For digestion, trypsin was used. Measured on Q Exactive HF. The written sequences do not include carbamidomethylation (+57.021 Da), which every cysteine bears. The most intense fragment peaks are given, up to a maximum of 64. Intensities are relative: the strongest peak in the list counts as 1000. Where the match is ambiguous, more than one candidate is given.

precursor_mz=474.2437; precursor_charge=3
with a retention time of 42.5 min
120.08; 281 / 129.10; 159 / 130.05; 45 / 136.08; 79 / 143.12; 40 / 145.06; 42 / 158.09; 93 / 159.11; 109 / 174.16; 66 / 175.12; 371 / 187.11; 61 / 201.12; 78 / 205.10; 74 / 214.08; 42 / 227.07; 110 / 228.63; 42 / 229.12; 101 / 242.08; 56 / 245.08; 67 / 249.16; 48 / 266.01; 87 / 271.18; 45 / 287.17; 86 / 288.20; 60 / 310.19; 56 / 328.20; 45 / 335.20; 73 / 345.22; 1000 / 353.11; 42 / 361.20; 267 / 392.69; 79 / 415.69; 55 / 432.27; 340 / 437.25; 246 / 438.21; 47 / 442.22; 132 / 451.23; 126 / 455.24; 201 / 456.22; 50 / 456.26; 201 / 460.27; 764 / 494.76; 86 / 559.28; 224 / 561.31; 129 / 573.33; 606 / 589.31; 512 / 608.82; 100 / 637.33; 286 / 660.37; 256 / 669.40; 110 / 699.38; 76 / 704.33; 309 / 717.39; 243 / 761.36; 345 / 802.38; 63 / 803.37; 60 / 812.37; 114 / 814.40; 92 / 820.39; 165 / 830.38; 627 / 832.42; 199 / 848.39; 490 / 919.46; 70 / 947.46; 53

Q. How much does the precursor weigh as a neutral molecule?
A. 1419.709 Da, which is the difference m/z − 1.00728 multiplied by 3.

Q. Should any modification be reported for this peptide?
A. No, none.

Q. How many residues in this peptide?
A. The peptide has 13 residues.

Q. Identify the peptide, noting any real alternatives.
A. RFGVEDGSVEGLR
Reliability: 99%
Next best: n/a

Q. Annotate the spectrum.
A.
| m/z | ion |
|---|---|
| 345.22 | y3 |
| 460.27 | b4 |
| 830.38 | b8-H2O |
| 573.33 | y5 |
| 589.31 | b5 |
| 848.39 | b8 |
| 175.12 | y1 |
| 761.36 | b7 |
| 432.27 | a4 |
| 704.33 | b6 |
| 120.08 | immonium F |
| 361.20 | b3 |
| 660.37 | y6 |
| 717.39 | y7 |
| 559.28 | y11++ |
| 456.26 | y4-H2O |
| 832.42 | y8 |
| 820.39 | a8 |
| 561.31 | a5 |
| 227.07 | int ED-H2O |
| 159.11 | int SV-CO |
| 229.12 | int VE |
| 158.09 | y1-NH3 |
| 814.40 | y8-H2O |
| 287.17 | y5++ |
| 201.12 | int VE-CO |
| 699.38 | y7-H2O |
| 205.10 | int FG |
| 919.46 | a9 |
| 245.08 | int ED |
| 187.11 | int SV |
| 288.20 | y2 |
| 415.69 | b8-H2O++ |
| 947.46 | b9 |
| 328.20 | y3-NH3 |
| 271.18 | y2-NH3 |
| 228.63 | y4-H2O++ |
| 145.06 | int GS |

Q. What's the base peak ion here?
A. m/z 345.22 is labelled y3, which refers to the last 3 residues (GLR), charge 1+.

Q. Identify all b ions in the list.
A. b3, b4, b5, b6, b7, b8 and b9.

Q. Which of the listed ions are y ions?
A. y1, y2, y3, y5, y6, y7, y8 and y11.

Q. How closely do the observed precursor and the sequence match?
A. Calculated m/z: 474.2442; error: -1.0 ppm.